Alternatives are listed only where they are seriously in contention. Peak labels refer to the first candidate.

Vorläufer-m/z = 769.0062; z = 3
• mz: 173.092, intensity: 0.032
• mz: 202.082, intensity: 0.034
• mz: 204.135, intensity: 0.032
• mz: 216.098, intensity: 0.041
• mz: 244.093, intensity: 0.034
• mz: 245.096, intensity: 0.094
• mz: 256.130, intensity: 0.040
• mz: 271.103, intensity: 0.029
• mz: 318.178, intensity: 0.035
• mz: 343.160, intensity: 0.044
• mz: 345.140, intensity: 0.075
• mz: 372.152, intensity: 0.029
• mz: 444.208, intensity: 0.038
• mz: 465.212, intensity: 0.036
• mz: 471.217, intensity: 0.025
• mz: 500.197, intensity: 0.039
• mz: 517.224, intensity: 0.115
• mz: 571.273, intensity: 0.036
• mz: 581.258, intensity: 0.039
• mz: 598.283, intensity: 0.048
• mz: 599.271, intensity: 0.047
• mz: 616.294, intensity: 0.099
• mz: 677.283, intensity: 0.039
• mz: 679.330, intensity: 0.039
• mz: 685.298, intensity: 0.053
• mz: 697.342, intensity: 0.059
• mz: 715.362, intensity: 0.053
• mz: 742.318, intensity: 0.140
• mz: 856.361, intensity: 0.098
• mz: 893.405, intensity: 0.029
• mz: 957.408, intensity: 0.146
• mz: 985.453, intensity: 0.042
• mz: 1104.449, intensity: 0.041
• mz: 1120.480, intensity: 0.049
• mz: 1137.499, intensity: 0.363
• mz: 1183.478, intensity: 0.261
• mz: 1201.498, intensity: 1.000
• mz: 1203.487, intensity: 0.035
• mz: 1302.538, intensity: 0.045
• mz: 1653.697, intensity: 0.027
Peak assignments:
- y(11), 1201.498
- y(11)-CH4SO, 1137.499
- y(11)-H2O, 1183.478
- y(9), 957.408
- y(7), 742.318
- b(5), 517.224
- b(6), 616.294
- y(8), 856.361
- internal PM[+15.9949], 245.096
- internal TNE, 345.140
- b(7), 715.362
- y(6), 685.298
- b(6)-H2O, 598.283
- b(6)-NH3, 599.271
- y(12), 1302.538
- internal NEV, 343.160
- b(10)-H2O, 985.453
- internal TN, 216.098
- y(10), 1104.449
- b(3)-H2O, 256.130
- b(5)-NH3, 500.197
- internal TNEV, 444.208
- y(4), 465.212
- y(3), 318.178
- internal SN, 202.082
- internal NE, 244.093
- b(2), 173.092
- y(2), 204.135
- y(9)-CH4SO, 893.405
Peptide call: ATTNEVVSNSTPM[+15.9949]TNGGYM[+15.9949]NGK
How sure: very strong
Other contenders: n/a
Theoretical neutral mass: 2303.9998 Da
Error: -1.3 ppm
Share of listed intensity explained: 89%
Backbone bonds with an ion: 14 of 21

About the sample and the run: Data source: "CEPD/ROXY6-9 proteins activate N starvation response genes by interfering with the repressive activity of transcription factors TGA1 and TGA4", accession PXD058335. Organism(s): Arabidopsis thaliana. Recorded for this sample: strain: Col-0; material: root; treatment: biotin 150 µM, 1 h; extract: streptavidin pull-down of biotinylated proteins. Protease for the digest: trypsin. The instrument used was Q Exactive HF. Fragment m/z values are singly charged equivalents where a charge could be assigned, and as recorded otherwise.